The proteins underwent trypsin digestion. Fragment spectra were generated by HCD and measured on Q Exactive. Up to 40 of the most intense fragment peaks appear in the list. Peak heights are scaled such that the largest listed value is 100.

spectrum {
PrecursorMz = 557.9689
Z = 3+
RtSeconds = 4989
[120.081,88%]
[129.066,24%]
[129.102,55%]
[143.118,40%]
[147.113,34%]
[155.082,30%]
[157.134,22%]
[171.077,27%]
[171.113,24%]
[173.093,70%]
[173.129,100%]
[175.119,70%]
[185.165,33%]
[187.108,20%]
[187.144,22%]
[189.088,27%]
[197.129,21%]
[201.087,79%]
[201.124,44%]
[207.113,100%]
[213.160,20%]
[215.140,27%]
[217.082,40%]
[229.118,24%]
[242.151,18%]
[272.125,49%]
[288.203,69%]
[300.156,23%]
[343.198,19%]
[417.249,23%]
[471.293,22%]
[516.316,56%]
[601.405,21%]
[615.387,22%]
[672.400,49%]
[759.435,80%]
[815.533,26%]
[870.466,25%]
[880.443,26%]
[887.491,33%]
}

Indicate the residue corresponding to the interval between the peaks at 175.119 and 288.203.
For a gap of 113.084, the match is leucine or isoleucine (L/I), with residue mass 113.084.

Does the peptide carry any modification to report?
No modification to report.

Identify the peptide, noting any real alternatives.
1. AEAVEATLQSGVVEIR, 99%

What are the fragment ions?
173.093 is a2, 175.119 is y1, 201.087 is b2, 272.125 is b3, 288.203 is y2, 300.156 is int. EAV, 343.198 is int. TLQ, 417.249 is y3, 516.316 is y4, 615.387 is y5, 672.400 is y6, 759.435 is y7, 870.466 is y8-NH3, 887.491 is y8